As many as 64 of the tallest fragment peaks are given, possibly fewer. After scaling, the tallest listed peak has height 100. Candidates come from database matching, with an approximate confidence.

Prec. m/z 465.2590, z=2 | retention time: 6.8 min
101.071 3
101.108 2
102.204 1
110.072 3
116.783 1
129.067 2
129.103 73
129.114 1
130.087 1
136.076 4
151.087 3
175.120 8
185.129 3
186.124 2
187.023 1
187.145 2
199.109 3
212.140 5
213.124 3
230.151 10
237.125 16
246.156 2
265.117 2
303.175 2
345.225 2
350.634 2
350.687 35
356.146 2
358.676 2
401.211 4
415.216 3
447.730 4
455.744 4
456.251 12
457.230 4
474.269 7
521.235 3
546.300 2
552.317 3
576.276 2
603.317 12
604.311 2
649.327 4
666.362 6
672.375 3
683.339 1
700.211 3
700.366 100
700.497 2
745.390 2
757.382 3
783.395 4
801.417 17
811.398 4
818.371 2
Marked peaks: 700.366 [y6], 350.687 [y6++], 801.417 [y7], 456.251 [b4], 603.317 [y5], 230.151 [b2], 175.120 [y1], 474.269 [y4], 212.140 [b2-H2O], 783.395 [y7-H2O], 401.211 [y7++], 213.124 [b2-NH3], 199.109 [TP internal], 101.108 [a1], 345.225 [y3], 246.156 [y2], 356.146 [PEE internal], 683.339 [y6-NH3], 129.114 [immonium R]
Likeliest peptide: KTPEEVAR (99%)
PTMs: none
Monoisotopic mass: 928.4978 Da
Error: +6.1 ppm
Explained intensity: 56%
Stretches of unproven order: none

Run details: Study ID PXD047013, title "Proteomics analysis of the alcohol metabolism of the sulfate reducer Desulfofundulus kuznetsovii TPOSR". The sample is from Desulfofundulus sp. TPOSR. Experimental condition: strain: TPOSR (DSM 110707); genome: GCF_011393055.1; material: cells; treatment: methanol (20 mM) as electron donor; time: mid-exponential phase. Peptides were generated by digestion with trypsin. These are HCD spectra acquired on Orbitrap Exploris 480.